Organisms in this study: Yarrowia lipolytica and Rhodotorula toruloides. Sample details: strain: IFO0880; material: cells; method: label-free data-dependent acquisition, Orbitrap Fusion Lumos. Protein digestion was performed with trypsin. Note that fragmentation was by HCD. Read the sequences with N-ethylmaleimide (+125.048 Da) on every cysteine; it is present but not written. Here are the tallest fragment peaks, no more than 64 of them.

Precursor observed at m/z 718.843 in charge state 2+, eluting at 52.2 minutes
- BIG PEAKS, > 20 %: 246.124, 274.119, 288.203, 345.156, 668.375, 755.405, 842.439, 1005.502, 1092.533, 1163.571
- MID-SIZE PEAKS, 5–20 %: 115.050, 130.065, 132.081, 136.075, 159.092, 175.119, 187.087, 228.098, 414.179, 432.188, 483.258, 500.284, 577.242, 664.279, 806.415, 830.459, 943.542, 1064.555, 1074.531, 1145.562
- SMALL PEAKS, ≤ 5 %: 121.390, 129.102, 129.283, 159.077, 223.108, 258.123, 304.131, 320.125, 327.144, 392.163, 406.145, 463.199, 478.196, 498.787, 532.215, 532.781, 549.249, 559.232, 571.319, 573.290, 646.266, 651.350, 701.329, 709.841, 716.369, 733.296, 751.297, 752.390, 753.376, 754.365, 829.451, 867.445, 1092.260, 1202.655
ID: SWASYSSPAPDLR
Confidence in the match: 99%
Modifications: none
Chemical formula: C64H93N17O21
Theoretical neutral mass: 1435.6732 Da
Matched intensity: 81%
Bond coverage: 10 of 12
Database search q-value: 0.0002
Protein match: tRNA (uracil-O(2)-)-methyltransferase (FGENESH: predicted gene_5.300, A0A0K3CAW9)
Location: 320-332
Taxon: Rhodotorula toruloides
Observed mass: 1435.671 Da
Interpreted peaks:
m/z 136.075: Imm-Y
m/z 159.077: internal-AS
m/z 159.092: Imm-W
m/z 175.119: y1
m/z 246.124: a2
m/z 258.123: internal-WA
m/z 274.119: b2
m/z 288.203: y2
m/z 327.144: b3-H2O
m/z 345.156: b3
m/z 414.179: b4-H2O
m/z 432.188: b4
m/z 483.258: y4-NH3
m/z 500.284: y4
m/z 571.319: y5
m/z 577.242: b5-H2O
m/z 651.350: y6-NH3
m/z 664.279: b6-H2O
m/z 668.375: y6
m/z 709.841: precursor-H2O 2+
m/z 755.405: y7
m/z 842.439: y8
m/z 1005.502: y9
m/z 1074.531: y10-H2O
m/z 1092.533: y10
m/z 1145.562: y11-H2O
m/z 1163.571: y11